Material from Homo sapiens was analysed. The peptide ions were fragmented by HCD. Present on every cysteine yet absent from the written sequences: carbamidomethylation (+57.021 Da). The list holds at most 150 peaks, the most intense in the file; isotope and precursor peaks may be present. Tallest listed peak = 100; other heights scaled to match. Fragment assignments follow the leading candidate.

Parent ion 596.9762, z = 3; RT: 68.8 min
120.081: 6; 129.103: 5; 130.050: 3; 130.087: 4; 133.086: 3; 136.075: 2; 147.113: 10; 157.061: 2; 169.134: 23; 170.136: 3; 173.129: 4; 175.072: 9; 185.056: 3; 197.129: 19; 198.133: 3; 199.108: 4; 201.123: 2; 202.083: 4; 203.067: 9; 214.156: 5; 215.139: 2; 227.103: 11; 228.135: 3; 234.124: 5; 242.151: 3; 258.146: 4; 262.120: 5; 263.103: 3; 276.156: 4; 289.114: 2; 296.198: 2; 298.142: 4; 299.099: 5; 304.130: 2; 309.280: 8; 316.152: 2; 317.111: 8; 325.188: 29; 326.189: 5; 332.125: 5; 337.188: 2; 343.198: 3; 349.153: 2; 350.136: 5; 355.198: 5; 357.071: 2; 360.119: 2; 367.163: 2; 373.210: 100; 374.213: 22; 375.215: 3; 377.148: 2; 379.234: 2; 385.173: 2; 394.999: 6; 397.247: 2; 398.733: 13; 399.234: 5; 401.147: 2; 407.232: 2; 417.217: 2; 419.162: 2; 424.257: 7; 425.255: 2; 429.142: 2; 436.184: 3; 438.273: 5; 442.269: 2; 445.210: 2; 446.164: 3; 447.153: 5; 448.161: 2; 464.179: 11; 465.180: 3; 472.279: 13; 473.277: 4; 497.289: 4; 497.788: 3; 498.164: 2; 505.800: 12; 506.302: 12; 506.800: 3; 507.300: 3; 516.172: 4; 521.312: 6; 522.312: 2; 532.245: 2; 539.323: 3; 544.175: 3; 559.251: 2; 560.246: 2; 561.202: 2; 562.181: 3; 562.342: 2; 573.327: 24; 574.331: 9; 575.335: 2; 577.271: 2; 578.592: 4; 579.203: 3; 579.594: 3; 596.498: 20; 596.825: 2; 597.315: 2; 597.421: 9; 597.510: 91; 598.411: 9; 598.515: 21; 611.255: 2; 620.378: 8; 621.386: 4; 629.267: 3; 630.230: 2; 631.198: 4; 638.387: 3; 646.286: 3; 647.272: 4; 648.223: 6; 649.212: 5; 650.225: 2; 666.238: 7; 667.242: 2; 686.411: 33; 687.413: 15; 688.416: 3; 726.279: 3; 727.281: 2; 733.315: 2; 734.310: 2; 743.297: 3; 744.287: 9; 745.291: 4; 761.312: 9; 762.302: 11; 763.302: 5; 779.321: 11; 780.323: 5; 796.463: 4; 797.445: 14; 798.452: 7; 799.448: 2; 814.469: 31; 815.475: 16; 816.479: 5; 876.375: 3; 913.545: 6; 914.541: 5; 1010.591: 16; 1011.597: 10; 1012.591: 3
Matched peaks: 120.08: imm F, 129.10: y1-H2O, 130.09: y1-NH3, 147.11: y1, 169.13: PV-CO internal, 170.14: PV-CO internal M+1, 173.13: SL-CO internal, 175.07: a2, 185.06: b2-H2O, 197.13: PV internal, 198.13: PV internal M+1, 199.11: PE-CO internal, 201.12: SL internal, 202.08: SN internal, 203.07: b2, 214.16: QI-CO internal, 215.14: IT internal, 227.10: PE internal, 228.14: VQ internal, 234.12: NF-CO internal, 242.15: QI internal, 258.15: y2-H2O, 262.12: NF internal, 263.10: FD internal, 276.16: y2, 289.11: a3, 298.14: DSL-H2O internal, 299.10: b3-H2O, 316.15: DSL internal, 317.11: b3, 325.19: PVQ internal, 326.19: PVQ internal M+1, 332.13: FDS-H2O internal, 343.20: QIT internal, 349.15: SNF internal, 350.14: FDS internal, 355.20: y3-H2O, 373.21: y3, 374.21: y3 M+1, 375.22: y3 M+2, 377.15: NFD internal, 397.25: SLPV internal, 398.73: y7-H2O^2, 399.23: y7-H2O^2 M+1, 436.18: a4, 438.27: LPVQ internal, 442.27: VQIT internal, 446.16: b4-H2O, 447.15: b4-NH3, 448.16: b4-NH3 M+1, 464.18: b4, 465.18: b4 M+1, 472.28: y4, 473.28: y4 M+1, 497.29: y9-NH3^2, 497.79: y9-NH3^2 M+1, 505.80: y9^2, 506.30: y9^2 M+1, 506.80: y9^2 M+2, 507.30: y9^2 M+3, 539.32: PVQIT internal, 562.18: b5-NH3, 562.34: y10^2, 573.33: y5, 574.33: y5 M+1, 575.34: y5 M+2, 579.20: b5, 638.39: PVQITV internal, 648.22: b6-H2O, 649.21: b6-NH3, 666.24: b6, 667.24: b6 M+1, 686.41: y6, 687.41: y6 M+1, 688.42: y6 M+2, 761.31: b7-H2O, 762.30: b7-NH3, 763.30: b7-NH3 M+1, 779.32: b7, 780.32: b7 M+1, 796.46: y7-H2O, 797.45: y7-NH3, 798.45: y7-NH3 M+1, 799.45: y7-NH3 M+2, 814.47: y7, 815.48: y7 M+1, 816.48: y7 M+2, 876.38: b8, 913.55: y8, 914.54: y8 M+1, 1010.59: y9, 1011.60: y9 M+1
Leading candidate: DSNFDSLPVQITVPEK
Probability: 99%
Other candidates: -
Calculated monoisotopic mass: 1787.8941 Da; Precursor error: +7.1 ppm; Matched intensity: 71%; Protein match: Disintegrin and metalloproteinase domain-containing protein 2 (ADAM2, Q99965); Position in protein: 17-32